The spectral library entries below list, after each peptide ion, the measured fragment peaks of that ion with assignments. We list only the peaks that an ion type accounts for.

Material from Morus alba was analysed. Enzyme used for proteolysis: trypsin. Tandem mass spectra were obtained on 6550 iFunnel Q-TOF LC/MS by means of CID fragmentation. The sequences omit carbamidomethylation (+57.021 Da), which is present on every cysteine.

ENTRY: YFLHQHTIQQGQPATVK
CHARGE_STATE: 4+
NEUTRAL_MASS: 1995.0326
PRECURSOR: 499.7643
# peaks
(70.064 246) <immonium P>
(72.078 98) <immonium V>
(74.059 178) <y1++>
(84.043 999) <immonium Q-NH3>
(86.094 124) <immonium L/I>
(101.070 777) <immonium Q>
(120.080 85) <immonium F>
(258.163 309) <y5++>
(270.144 91) <internal PAT>
(283.143 106) <a2+>
(347.225 82) <y3+>
(418.262 98) <y4+>
(497.304 75) <y5-H2O+>
(515.321 862) <y5+>
(584.303 84) <b15+++>
(584.800 381) <b9++>
(643.365 101) <y6+>
(648.840 233) <b10++>
(677.339 220) <b11++>
END
How sure: 99%

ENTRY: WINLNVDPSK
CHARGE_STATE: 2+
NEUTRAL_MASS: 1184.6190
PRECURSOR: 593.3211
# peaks
(84.081 321) <immonium K-NH3>
(86.093 182) <immonium L/I>
(129.102 288) <y1-H2O+>
(147.111 254) <y1+>
(159.089 341) <immonium W>
(272.173 743) <a2+>
(300.167 559) <b2+>
(331.194 267) <y3+>
(446.228 255) <y4+>
(500.279 222) <y9++>
(584.804 231) <precursor-NH3++>
(585.309 272) <precursor-NH3++ iso1>
(659.339 301) <y6+>
(855.422 223) <b7+>
(886.467 999) <y8+>
(999.552 290) <y9+>
END
How sure: 99%